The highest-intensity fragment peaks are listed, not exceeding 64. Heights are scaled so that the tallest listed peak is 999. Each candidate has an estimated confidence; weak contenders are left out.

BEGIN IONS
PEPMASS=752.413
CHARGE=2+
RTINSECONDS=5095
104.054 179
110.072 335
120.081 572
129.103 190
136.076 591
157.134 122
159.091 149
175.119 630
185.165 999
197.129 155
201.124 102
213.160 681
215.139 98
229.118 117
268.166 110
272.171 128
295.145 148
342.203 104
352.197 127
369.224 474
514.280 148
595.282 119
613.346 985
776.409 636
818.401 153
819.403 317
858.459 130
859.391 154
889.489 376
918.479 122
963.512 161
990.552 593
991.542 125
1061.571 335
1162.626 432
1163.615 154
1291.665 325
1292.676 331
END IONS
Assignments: a2 at 185.165; y5 at 613.346; b2 at 213.160; y6 at 776.409; y1 at 175.119; y8 at 990.552; immonium Y at 136.076; immonium F at 120.081; y3 at 369.224; y10 at 1162.626; y7 at 889.489; y9 at 1061.571; y11 isotope at 1292.676; y11 at 1291.665; int. TL-H2O at 197.129; b5 at 514.280; y2 at 272.171; y3-NH3 at 352.197; int. VE at 229.118; b3 at 342.203; int. VE-CO at 201.124; int. TL at 215.139
Peptide candidates:
  LVETATLYPFPPR (almost certain, 99%)
Mods: none; Cleavages seen: 10 of 12; Taxon: Paracoccus denitrificans; Order taken from the database: L1-V2, P9-F10

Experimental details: The biological material was derived from Paracoccus denitrificans PD1222. The sample: strain: PD1222; material: cells; time: mid-exponential phase; extract: SDS lysate, tryptic peptides (SP3). For digestion, trypsin was used. Measurements were performed with Q Exactive as the instrument.